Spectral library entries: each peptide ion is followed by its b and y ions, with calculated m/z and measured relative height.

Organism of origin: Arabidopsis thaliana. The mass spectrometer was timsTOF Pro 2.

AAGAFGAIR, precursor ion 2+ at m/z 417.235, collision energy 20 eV
416.262   680 [y_4]
418.208   242 [b_5]
563.330   422 [y_5]
634.367   285 [y_6]
691.389   1000 [y_7]
762.426   24 [y_8]

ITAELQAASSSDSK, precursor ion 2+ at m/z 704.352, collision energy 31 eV
286.176   1000 [b_3]
415.219   750 [b_4]
436.204   378 [y_4]
528.303   256 [b_5]
610.268   457 [y_6]
656.361   555 [b_6]
681.305   634 [y_7]
752.342   342 [y_8]
798.436   421 [b_8]
880.401   518 [y_9]
993.485   561 [y_10]
1122.527   354 [y_11]
1193.564   348 [y_12]
1294.612   451 [y_13]

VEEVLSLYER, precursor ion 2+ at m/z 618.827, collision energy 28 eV
358.161   448 [b_3]
457.229   636 [b_4]
467.225   1000 [y_3]
570.313   370 [b_5]
580.309   691 [y_4]
667.341   867 [y_5]
780.425   643 [y_6]
879.493   515 [y_7]
1008.536   527 [y_8]

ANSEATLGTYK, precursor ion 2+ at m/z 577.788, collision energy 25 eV
402.162   536 [b_4]
468.245   245 [y_4]
473.199   697 [b_5]
581.329   639 [y_5]
682.377   1000 [y_6]
753.414   645 [y_7]
882.457   839 [y_8]
969.489   426 [y_9]

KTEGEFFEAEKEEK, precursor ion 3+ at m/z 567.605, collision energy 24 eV
276.155   352 [y_2]
359.193   585 [b_3]
405.198   642 [y_3]
431.711   899 [y_7²⁺]
533.293   579 [y_4]
545.257   648 [b_5]
578.780   566 [y_9²⁺]
662.336   132 [y_5]
671.812   723 [y_11²⁺]
692.325   358 [b_6]
713.330   812 [b_12²⁺]
733.373   484 [y_6]
736.333   686 [y_12²⁺]
786.857   1000 [y_13²⁺]
839.393   598 [b_7]
862.415   591 [y_7]
968.436   516 [b_8]
1471.659   358 [y_12]

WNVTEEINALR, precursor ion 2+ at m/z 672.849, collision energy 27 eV
288.203   741 [y_2]
301.130   888 [b_2]
400.198   1000 [b_3]
473.283   362 [y_4]
501.246   371 [b_4]
586.367   629 [y_5]
630.288   396 [b_5]
715.410   500 [y_6]
844.452   638 [y_7]
945.500   811 [y_8]
1044.568   776 [y_9]
1158.611   638 [y_10]

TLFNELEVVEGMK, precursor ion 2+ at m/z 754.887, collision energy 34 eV
335.175   679 [y_3]
476.250   509 [b_4]
662.354   594 [y_6]
718.377   773 [b_6]
791.397   1000 [y_7]
904.481   896 [y_8]
1033.523   415 [y_9]
1147.566   557 [y_10]
1294.635   274 [y_11]